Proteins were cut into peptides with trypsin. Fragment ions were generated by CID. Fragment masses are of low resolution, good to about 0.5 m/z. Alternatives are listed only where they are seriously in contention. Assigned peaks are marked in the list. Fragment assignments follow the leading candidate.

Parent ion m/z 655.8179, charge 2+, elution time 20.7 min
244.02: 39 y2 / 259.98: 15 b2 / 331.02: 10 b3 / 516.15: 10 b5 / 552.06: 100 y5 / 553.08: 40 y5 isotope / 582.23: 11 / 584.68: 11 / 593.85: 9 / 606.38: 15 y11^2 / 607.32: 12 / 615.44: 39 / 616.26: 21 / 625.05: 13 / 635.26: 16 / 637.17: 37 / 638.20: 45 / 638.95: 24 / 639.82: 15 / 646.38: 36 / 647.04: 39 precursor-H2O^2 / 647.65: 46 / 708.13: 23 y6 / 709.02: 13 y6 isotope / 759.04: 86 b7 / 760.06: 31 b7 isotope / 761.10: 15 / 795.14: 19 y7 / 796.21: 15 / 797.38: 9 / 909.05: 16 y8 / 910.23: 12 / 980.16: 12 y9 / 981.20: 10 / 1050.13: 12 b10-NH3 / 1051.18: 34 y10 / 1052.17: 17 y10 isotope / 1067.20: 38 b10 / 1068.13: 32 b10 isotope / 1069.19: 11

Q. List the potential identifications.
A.
1) VC[Carbamidomethyl]AANSRPPNPQ, probability 0.99

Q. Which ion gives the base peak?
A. m/z 552.06: y5, the last 5 residues (PPNPQ), charge 1+.